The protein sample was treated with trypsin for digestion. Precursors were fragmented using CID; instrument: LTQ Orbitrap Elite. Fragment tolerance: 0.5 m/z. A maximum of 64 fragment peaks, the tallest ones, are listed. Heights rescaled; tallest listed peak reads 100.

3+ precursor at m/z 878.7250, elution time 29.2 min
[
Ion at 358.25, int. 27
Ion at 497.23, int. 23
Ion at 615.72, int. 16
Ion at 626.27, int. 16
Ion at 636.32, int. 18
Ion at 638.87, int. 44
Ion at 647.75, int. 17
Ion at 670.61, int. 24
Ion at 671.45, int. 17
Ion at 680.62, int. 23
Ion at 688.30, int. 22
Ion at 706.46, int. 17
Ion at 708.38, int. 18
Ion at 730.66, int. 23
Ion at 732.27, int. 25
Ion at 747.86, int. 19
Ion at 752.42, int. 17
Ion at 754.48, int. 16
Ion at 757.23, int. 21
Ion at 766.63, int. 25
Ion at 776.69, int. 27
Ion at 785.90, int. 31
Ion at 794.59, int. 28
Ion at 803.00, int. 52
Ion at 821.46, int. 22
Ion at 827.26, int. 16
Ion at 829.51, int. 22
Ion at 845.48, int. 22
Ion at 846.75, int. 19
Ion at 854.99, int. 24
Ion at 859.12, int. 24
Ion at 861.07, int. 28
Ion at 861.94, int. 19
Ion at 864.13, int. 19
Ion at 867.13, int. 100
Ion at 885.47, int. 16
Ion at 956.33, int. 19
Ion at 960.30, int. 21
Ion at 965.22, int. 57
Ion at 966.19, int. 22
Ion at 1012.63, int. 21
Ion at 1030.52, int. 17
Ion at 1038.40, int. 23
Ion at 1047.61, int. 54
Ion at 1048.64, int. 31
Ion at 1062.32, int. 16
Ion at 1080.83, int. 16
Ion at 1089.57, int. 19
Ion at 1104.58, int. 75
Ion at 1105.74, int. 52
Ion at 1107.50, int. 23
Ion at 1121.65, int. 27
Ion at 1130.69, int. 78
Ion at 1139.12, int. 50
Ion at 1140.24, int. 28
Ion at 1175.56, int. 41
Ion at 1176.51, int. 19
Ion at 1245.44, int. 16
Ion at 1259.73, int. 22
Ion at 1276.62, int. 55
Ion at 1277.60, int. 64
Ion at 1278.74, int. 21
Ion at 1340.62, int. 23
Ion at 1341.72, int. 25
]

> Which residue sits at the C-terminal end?
It is lysine (K).

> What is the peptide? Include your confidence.
#1 EM[Oxidation]KEGDPVQGDGVTAGSNNGDTTPNK | 99%

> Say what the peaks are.
358.25: y3, 638.87: y13^2+, 688.30: b6-H2O or y14^2+, 706.46: b6, 730.66: b14^2+, 732.27: y7, 794.59: b16^2+, 803.00: y17^2+, 867.13: y18^2+, 885.47: b8-NH3, 960.30: y9, 965.22: y20^2+, 1030.52: b9, 1038.40: b21^2+, 1047.61: y10, 1048.64: y10 13C, 1104.58: y11, 1105.74: y11 13C, 1139.12: b23^2+, 1175.56: y12, 1176.51: y12 13C, 1276.62: y13, 1340.62: b13-H2O

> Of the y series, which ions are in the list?
y3, y7, y9, y10, y11, y12, y13, y17, y18 and y20.

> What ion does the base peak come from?
m/z 867.13, ion y18^2+, the last 18 residues (QGDGVTAGSNNGDTTPNK), charge 2+.

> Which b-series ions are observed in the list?
b6, b9, b14, b16, b21 and b23.